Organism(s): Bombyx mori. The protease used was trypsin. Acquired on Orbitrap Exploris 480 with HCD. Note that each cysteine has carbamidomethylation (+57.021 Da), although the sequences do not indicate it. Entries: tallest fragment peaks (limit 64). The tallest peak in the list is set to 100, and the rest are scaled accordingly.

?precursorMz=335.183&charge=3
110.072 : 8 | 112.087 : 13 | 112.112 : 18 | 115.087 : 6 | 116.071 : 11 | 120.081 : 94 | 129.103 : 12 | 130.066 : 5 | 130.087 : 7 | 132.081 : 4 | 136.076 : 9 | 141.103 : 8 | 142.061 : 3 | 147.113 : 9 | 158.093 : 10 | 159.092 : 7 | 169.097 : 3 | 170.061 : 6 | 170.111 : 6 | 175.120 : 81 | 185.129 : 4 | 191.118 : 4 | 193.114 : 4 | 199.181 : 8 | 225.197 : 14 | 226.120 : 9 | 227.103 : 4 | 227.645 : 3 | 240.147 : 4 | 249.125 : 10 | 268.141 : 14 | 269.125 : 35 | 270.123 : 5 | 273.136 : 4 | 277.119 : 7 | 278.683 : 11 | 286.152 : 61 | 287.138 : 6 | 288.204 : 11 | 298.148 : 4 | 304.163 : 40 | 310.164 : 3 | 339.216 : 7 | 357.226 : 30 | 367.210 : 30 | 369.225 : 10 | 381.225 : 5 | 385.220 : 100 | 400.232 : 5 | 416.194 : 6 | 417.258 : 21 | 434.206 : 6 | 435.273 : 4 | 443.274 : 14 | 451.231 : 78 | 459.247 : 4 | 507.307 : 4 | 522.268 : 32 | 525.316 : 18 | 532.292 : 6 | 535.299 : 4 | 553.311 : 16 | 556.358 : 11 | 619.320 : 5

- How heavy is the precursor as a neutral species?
  Result 1002.527 Da; calc: (m/z − 1.00728) × 3.

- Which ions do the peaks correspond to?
  175.120,y1 +R
304.163,y2 +E
451.231,y3 +F
226.120,y3²⁺
522.268,y4 +A
619.320,y5 +P
310.164,y5²⁺
286.152,b2 +ER
385.220,b3 +V
193.114,b3²⁺
553.311,b5 +PA
158.093,y1-NH3
287.138,y2-NH3
434.206,y3-NH3
268.141,b2-H2O
269.125,b2-NH3
367.210,b3-H2O
535.299,b5-H2O
357.226,a3
525.316,a5
141.103,int PA-CO
169.097,int PA
249.125,int FE-CO
277.119,int FE
112.087,imm. R-NH3
120.081,imm. F

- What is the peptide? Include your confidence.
  * ERVPAFER 0.99

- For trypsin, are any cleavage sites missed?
  Yes: after R2 (1 in all).

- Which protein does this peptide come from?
  V-type proton ATPase subunit a (A0A8R1WN65), residues 179 to 186.

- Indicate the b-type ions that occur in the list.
  b2, b3 and b5.

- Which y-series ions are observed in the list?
  y1, y2, y3, y4 and y5.